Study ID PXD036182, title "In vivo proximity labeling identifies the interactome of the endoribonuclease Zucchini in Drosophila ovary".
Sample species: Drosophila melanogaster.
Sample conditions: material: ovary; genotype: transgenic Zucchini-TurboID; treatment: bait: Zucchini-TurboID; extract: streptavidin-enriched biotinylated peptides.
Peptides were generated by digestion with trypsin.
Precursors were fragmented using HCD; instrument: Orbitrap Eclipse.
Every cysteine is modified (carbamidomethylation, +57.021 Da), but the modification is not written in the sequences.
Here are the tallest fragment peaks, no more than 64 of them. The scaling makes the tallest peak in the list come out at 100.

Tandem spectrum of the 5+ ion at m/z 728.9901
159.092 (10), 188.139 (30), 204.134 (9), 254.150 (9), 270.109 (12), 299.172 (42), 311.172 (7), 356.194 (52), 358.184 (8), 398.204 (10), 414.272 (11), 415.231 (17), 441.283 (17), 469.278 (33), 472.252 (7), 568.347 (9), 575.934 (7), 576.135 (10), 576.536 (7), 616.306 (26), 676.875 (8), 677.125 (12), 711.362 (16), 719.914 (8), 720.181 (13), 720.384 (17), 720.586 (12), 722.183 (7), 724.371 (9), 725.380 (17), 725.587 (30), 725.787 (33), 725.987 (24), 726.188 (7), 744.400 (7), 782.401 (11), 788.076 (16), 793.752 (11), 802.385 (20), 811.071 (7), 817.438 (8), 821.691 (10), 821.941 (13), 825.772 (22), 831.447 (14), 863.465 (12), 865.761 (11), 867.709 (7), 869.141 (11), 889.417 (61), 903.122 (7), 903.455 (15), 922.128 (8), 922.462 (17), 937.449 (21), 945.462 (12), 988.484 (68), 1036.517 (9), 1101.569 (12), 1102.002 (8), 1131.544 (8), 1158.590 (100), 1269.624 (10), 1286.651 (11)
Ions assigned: 725.787 p-17^5+i, 725.587 p-17^5, 725.987 p-17^5+2i, 937.449 b10, 831.447 y21^3, 270.109 internal GPD, 793.752 y20^3, 869.141 y22^3, 1036.517 b11, 358.184 b4, 726.188 p-17^5+3i, 311.172 internal PVN
Assignment: GSGRPVNGPDVIITGNRFTLTYRVRTQPGQNNR [about even, 60%]; none of these [about even, 40%]
Neutral mass: 3639.914 Da